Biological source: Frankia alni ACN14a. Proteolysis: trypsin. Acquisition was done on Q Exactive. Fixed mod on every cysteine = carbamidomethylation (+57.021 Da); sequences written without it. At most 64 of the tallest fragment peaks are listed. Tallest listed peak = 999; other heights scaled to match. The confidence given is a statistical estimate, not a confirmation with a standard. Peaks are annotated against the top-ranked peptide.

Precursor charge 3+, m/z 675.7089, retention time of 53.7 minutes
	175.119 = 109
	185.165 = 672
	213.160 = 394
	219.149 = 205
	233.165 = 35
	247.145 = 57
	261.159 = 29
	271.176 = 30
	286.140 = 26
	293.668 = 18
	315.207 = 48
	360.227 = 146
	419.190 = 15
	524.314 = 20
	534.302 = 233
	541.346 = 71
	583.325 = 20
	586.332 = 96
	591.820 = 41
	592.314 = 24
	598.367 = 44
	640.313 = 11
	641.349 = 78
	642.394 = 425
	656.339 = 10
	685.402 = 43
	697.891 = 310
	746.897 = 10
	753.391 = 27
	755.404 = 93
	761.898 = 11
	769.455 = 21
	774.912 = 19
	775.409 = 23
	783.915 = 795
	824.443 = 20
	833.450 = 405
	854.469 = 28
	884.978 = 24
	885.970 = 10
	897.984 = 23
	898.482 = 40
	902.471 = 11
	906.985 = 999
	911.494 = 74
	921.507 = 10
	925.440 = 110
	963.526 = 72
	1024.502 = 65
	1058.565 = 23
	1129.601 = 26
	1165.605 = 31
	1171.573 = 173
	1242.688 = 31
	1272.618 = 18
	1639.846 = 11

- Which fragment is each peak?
  906.985 (y17^2), 783.915 (y15^2), 185.165 (a2), 642.394 (y6), 833.450 (y16^2), 213.160 (b2), 697.891 (y13^2), 534.302 (y10^2), 219.149 (internal-FV-28), 360.227 (b3), 175.119 (y1), 586.332 (b11^2), 755.404 (y14^2), 641.349 (y12^2), 911.494 (y9), 963.526 (y18^2), 541.346 (y5), 247.145 (internal-FV), 591.820 (y11^2), 898.482 (y17-18^2 13C), 233.165 (internal-IF-28), 1165.605 (y11-17), 271.176 (y5^2), 261.159 (internal-IF), 854.469 (y8), 286.140 (internal-GDL), 897.984 (y17-18^2), 775.409 (y15-17^2), 824.443 (y16-18^2), 524.314 (y5-17), 774.912 (y15-18^2), 419.190 (internal-FVGD), 746.897 (y14-17^2)

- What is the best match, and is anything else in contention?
  #1 VIFVGDLVDRGPDTPGVLR (0.99)

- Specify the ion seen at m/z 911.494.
  The ion at m/z 911.494 is y9, corresponding to the last 9 residues (GPDTPGVLR), charge 1+.

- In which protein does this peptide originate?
  Serine/threonine protein phosphatase (FRAAL0280, Q0RTY8), residues 254 to 272.